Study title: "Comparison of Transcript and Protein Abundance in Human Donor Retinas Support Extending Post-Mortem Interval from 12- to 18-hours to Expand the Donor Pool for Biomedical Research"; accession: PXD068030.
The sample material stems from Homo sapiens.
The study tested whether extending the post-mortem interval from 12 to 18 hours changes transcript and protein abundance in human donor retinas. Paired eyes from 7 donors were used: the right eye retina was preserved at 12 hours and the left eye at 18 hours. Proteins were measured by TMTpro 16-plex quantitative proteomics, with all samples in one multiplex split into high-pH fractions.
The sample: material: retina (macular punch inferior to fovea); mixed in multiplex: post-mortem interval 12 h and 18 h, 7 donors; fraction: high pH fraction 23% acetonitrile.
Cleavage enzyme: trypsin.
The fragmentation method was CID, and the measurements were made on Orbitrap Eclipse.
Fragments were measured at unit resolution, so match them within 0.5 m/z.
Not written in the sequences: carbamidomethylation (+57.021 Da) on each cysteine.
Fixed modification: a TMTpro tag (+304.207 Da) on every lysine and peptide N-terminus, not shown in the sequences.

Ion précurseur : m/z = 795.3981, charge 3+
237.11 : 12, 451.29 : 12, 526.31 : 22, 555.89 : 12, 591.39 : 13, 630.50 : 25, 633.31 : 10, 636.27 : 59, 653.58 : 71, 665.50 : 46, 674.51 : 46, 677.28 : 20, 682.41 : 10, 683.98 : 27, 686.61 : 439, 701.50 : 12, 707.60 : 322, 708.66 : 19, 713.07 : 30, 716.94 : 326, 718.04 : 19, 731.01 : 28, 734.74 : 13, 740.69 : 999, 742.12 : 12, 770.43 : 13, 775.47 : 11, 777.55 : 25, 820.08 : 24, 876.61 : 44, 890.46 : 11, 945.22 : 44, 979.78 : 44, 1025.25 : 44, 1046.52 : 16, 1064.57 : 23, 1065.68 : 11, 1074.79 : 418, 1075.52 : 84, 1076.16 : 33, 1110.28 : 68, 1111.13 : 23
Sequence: SLFTDLEAENDVLHCVAF, 85%; alternatively none of these, 15%
Formula: C100[13C]7H163N23[15N]2O34S
Cleavages seen: 7 of 17
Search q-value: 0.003
Source protein: Alpha-2-macroglobulin (A2M, P01023)
Species: Homo sapiens
Precursor neutral mass: 2383.172 Da
Specificity: one end was not made by the enzyme
Order not shown by the fragments: S1-N10, D11-V12
Identified fragments:
713.07  b10²⁺
820.08  b12²⁺
876.61  b13²⁺
945.22  b14²⁺
1025.25  b15²⁺
1074.79  b16²⁺
1110.28  b17²⁺